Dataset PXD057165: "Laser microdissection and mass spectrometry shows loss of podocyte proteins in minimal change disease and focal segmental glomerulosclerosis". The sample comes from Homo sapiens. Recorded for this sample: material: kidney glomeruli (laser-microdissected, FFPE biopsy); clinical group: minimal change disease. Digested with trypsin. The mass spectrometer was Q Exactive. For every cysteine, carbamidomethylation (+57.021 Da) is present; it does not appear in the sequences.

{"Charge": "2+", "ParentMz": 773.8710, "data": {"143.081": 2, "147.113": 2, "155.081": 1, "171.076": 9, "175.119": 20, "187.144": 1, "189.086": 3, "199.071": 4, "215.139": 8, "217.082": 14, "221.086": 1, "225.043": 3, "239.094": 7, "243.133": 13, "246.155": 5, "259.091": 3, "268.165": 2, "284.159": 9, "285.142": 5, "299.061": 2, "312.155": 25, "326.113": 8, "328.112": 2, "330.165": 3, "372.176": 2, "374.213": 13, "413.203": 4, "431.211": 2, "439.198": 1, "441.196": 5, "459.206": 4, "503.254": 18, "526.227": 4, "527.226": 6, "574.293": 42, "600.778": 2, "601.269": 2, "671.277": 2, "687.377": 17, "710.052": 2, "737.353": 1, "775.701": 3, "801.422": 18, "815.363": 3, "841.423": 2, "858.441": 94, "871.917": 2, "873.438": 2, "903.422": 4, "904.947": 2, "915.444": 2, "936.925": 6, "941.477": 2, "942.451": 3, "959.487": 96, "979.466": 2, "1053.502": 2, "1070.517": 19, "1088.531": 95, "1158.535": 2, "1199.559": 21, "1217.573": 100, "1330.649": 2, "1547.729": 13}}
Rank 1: N(+0.98)TIEETGNLAEQAR
Probability correct: 0.99
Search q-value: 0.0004 | Protein match: Laminin subunit gamma-1 (LAMC1, P11047) | Residues: 1122-1135 | Neutral mass: 1545.727 Da | Order not fixed by the main ion series: N1-T2
Fragment assignments: y1 = 175.119, int(TI-CO) = 187.144, a2 = 189.086, b2-H2O = 199.071, int(TI) = 215.139, b2 = 217.082, int(IE) = 243.133, y2 = 246.155, int(EE) = 259.091, b3-H2O = 312.155, b3 = 330.165, int(IEE) = 372.176, y3 = 374.213, a4 = 431.211, b4-H2O = 441.196, b4 = 459.206, y4 = 503.254, y5 = 574.293, y11-NH3 2+ = 600.778, y6 = 687.377, y7 = 801.422, y8 = 858.441, y9-H2O = 941.477, y9 = 959.487, y10-H2O = 1070.517, y10 = 1088.531, y11-H2O = 1199.559, y11 = 1217.573, y12 = 1330.649